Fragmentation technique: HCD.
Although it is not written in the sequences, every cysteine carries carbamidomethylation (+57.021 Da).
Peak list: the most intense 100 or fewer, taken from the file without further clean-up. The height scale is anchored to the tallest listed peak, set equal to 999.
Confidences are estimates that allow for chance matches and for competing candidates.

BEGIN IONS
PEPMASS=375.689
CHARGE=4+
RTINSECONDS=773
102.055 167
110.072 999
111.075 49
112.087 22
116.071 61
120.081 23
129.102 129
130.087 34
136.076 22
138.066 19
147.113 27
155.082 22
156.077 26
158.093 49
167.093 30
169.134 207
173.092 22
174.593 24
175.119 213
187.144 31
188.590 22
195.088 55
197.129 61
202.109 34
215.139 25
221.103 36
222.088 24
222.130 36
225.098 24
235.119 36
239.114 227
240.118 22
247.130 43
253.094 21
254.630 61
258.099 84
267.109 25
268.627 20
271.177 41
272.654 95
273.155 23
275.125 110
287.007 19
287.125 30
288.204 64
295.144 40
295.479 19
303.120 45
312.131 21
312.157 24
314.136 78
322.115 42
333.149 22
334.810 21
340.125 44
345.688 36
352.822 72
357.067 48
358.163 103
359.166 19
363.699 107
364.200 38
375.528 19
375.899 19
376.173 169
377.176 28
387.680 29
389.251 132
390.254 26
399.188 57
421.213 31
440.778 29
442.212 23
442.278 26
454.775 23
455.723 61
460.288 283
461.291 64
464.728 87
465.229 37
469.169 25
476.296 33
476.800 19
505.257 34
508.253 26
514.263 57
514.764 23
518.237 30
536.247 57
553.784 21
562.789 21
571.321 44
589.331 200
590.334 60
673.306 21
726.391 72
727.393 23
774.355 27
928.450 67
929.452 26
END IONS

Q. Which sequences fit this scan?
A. THHPVSDHEATLR
Confidence: almost certain

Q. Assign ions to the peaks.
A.
E immonium: 102.055
H immonium: 110.072
H immonium isotope: 111.075
R-NH3 immonium: 112.087
int(AT-H2O): 155.082
y1-NH3: 158.093
int(PV-CO): 169.134
int(AT): 173.092
y1: 175.119
int(TL-CO): 187.144
b3 2+: 188.590
int(PV): 197.129
int(TL): 215.139
b2-H2O: 221.103
int(DH-CO): 225.098
int(HP): 235.119
b2: 239.114
b2 isotope: 240.118
int(HH-CO): 247.130
int(DH): 253.094
int(HE): 267.109
y2-NH3: 271.177
int(HH): 275.125
y2: 288.204
int(SDH-H2O): 322.115
int(SDH): 340.125
b3-H2O: 358.163
b3-H2O isotope: 359.166
y6 2+: 363.699
y6 2+ isotope: 364.200
b7 2+: 387.680
y3: 389.251
y3 isotope: 390.254
int(PVSD): 399.188
y7 2+: 421.213
y4-H2O: 442.278
y8-H2O 2+: 455.723
y4: 460.288
y4 isotope: 461.291
y8 2+: 464.728
y8 2+ isotope: 465.229
int(SDHE): 469.169
y9-H2O 2+: 505.257
y9 2+: 514.263
y9 2+ isotope: 514.764
int(PVSDH): 536.247
y10-H2O 2+: 553.784
y10 2+: 562.789
y5-H2O: 571.321
y5: 589.331
y5 isotope: 590.334
y6: 726.391
y6 isotope: 727.393
b7: 774.355
y8: 928.450
y8 isotope: 929.452

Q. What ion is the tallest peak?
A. m/z 110.072 is due to H immonium, that is, the immonium ion of histidine.

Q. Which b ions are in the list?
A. b2, b3 and b7.